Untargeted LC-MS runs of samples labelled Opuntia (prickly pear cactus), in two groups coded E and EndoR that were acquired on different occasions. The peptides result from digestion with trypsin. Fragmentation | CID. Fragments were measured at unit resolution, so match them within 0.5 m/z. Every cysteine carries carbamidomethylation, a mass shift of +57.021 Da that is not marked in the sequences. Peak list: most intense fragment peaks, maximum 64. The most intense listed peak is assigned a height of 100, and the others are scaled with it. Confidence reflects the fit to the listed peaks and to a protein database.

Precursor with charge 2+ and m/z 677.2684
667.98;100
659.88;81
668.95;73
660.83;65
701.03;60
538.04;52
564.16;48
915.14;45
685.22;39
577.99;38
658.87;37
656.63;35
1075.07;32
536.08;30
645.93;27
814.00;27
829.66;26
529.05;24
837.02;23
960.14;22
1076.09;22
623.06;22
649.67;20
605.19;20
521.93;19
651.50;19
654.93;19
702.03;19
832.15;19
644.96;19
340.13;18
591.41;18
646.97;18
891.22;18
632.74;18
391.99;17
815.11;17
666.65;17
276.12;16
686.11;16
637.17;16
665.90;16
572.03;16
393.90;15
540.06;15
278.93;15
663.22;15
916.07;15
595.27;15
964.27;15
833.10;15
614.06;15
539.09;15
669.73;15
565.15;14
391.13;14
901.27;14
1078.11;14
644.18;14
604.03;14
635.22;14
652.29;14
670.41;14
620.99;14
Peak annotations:
| m/z | ion |
|---|---|
| 538.04 | y4 |
| 685.22 | y5 +F |
| 832.15 | y6 +M(+15.99) |
| 960.14 | y8 +GA |
| 1075.07 | y9 +D |
| 278.93 | b2 +YD |
| 393.90 | b3 +D |
| 521.93 | b5 +GA |
| 1078.11 | b9 |
| 667.98 | p-H2O++ |
| 539.09 | y4 iso1 |
| 686.11 | y5 iso1 |
| 1076.09 | y9 iso1 |
What it could be:
1. YDDGAM(+15.99)FFDEK (high, 99%)
PTMs: oxidation on M6
Calculated monoisotopic mass: 1352.5231 Da
Share of listed intensity explained: 24%
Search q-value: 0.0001
Precursor neutral mass: 1352.522 Da